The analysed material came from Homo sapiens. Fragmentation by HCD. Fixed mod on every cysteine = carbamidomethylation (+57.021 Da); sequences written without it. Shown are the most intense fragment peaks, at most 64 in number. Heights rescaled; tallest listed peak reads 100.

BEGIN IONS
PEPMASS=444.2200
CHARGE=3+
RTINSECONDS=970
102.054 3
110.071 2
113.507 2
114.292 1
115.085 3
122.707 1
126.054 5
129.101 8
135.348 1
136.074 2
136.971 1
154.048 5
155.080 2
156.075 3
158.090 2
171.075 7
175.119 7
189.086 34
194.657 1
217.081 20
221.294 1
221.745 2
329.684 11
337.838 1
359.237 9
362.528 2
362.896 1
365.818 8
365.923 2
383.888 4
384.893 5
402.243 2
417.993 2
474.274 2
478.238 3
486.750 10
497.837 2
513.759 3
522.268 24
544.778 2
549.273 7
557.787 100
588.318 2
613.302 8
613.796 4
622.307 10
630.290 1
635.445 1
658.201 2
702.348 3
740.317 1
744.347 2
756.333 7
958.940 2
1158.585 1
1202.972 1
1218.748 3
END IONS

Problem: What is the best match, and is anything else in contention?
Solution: {"SEAANRNNDALR": "99%"}

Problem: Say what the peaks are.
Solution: 102.05 [Imm-E], 158.09 [y1-NH3], 175.12 [y1], 189.09 [a2], 217.08 [b2], 359.24 [y3], 478.24 [y8-NH3++], 486.75 [y8++], 513.76 [y9-NH3++], 522.27 [y9++], 549.27 [y10-NH3++], 557.79 [y10++], 613.30 [y11-H2O++], 613.80 [y11-NH3++], 622.31 [y11++], 702.35 [y6]

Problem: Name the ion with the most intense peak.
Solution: The peak at m/z 557.787 is assigned to y10++, which represents the last 10 residues (AANRNNDALR), charge 2+.

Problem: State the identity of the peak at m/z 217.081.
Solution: m/z 217.081 is b2: the first 2 residues (SE), charge 1+.

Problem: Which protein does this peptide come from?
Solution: Vimentin (VIM, P08670), residues 299 to 310.

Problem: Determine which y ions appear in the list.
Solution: y1, y3, y6, y8, y9, y10 and y11.